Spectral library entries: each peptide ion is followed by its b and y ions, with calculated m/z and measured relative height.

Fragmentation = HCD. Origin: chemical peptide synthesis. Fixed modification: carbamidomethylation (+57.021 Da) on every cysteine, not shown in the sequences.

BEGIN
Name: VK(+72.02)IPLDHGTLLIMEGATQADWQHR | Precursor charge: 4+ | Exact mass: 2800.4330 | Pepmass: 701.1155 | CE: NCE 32
175.1190=1000 <y1>
300.1918=987 <b2>
312.1779=281 <y2>
313.6615=78 <y4++>
314.1510=70 <y7+++>
413.2758=188 <b3>
440.2365=193 <y3>
470.7228=62 <y7++>
517.2875=136 <b9++>
521.2466=198 <y8++>
556.7653=195 <y9++>
626.3157=176 <y4>
630.3715=179 <b11++>
649.7972=105 <y11++>
686.9136=130 <b12++>
715.3175=219 <y12++>
738.4396=58 <b6>
741.3427=139 <y5>
797.0621=159 <y21+++>
812.3798=497 <y6>
845.4658=95 <b15++>
876.4478=445 <b23+++>
884.9436=116 <y15++>
940.4384=75 <y7>
1041.4861=260 <y8>
1090.0211=16 <y19++>
1112.5232=230 <y9>
1169.5447=207 <y10>
1259.7358=14 <b11>
1298.5873=37 <y11>
1429.6277=77 <y12>
END

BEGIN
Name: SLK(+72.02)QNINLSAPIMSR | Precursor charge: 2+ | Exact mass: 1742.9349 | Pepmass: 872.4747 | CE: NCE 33
175.1190=314 <y1>
201.1234=196 <b2>
262.1510=164 <y2>
393.1915=238 <y3>
401.2395=707 <b3>
506.2755=86 <y4>
603.3283=1000 <y5>
643.3409=163 <b5>
674.3654=436 <y6>
756.4250=135 <b6>
761.3975=944 <y7>
874.4815=443 <y8>
988.5244=943 <y9>
1101.6085=357 <y10>
1215.6514=575 <y11>
1343.7100=323 <y12>
END

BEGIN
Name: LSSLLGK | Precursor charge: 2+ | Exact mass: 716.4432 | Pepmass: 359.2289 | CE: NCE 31
147.1128=397 <y1>
201.1234=97 <b2>
204.1343=1000 <y2>
215.6548=2 <y4++>
288.1554=272 <b3>
317.2183=326 <y3>
401.2395=468 <b4>
430.3024=291 <y4>
514.3235=51 <b5>
517.3344=610 <y5>
571.3450=15 <b6>
END

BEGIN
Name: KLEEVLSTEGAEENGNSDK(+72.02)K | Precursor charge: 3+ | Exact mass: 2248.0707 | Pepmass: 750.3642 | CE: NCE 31
147.1128=1000 <y1>
242.1863=73 <b2>
347.2289=999 <y2>
371.2289=224 <b3>
400.2316=21 <b7++>
482.2225=105 <y8++>
500.2715=191 <b4>
543.7875=247 <b10++>
549.2878=682 <y4>
599.3399=564 <b5>
663.3308=479 <y5>
712.4240=963 <b6>
720.3522=873 <y6>
799.4560=377 <b7>
834.3952=27 <y7>
900.5037=284 <b8>
1004.4531=17 <y18++>
1029.5463=618 <b9>
1051.9899=24 <b19++>
1086.5677=701 <b10>
1092.4803=31 <y9>
1157.6049=700 <b11>
1286.6475=248 <b12>
END

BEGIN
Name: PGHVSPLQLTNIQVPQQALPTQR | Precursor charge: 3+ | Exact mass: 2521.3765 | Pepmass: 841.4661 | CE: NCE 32
175.1190=220 <y1>
292.1404=62 <b3>
343.2032=12 <y6++>
391.2088=131 <b4>
407.2325=5 <y7++>
408.7218=89 <b8++>
465.2638=68 <b9++>
478.2408=167 <b5>
501.2780=260 <y4>
515.7877=112 <b10++>
519.7881=316 <y9++>
569.3224=64 <y10++>
572.8091=167 <b11++>
575.2936=60 <b6>
614.3621=90 <y5>
629.3511=67 <b12++>
685.3992=184 <y6>
688.3777=98 <b7>
693.3804=214 <b13++>
742.9146=10 <b14++>
791.4410=10 <b15++>
797.4390=5 <y14++>
813.4577=134 <y7>
816.4363=60 <b8>
919.4996=68 <b17++>
929.5203=135 <b9>
941.5163=28 <y8>
955.0181=16 <b18++>
1011.5602=29 <b19++>
1030.5680=36 <b10>
1038.5691=1000 <y9>
1137.6375=131 <y10>
1144.6110=150 <b11>
1174.6396=28 <b22++>
1257.6949=74 <b12>
1385.7535=107 <b13>
1484.8220=58 <b14>
1492.8230=8 <y13>
END